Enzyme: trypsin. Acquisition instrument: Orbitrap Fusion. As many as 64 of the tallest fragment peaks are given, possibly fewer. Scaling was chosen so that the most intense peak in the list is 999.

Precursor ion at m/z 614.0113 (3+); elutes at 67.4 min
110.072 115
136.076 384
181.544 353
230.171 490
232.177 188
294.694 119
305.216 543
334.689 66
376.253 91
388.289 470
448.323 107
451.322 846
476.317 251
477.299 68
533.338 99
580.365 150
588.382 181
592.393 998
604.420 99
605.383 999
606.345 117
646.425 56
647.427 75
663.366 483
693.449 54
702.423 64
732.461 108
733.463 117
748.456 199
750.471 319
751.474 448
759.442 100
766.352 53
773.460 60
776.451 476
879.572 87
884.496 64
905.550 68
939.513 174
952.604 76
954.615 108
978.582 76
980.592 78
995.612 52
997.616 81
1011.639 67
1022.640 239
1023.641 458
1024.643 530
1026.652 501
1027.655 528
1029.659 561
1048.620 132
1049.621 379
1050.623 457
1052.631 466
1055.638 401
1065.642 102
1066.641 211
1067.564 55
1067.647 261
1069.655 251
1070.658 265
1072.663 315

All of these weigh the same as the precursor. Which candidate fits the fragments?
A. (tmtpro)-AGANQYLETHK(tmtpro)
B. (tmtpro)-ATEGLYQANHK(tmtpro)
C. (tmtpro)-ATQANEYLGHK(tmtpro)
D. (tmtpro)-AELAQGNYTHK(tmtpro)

The answer is B.

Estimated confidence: 99%
Matched peaks: 451.322 [y1], 305.216 [whole tag], 663.366 [b4], 776.451 [b5], 136.076 [Imm-Y], 748.456 [a5], 588.382 [y2], 939.513 [b6], 294.694 [y2++], 606.345 [b3], 110.072 [Imm-H], 376.253 [b1], 477.299 [b2], 884.496 [y5-NH3], 702.423 [y3], 773.460 [y4], 1067.564 [b7]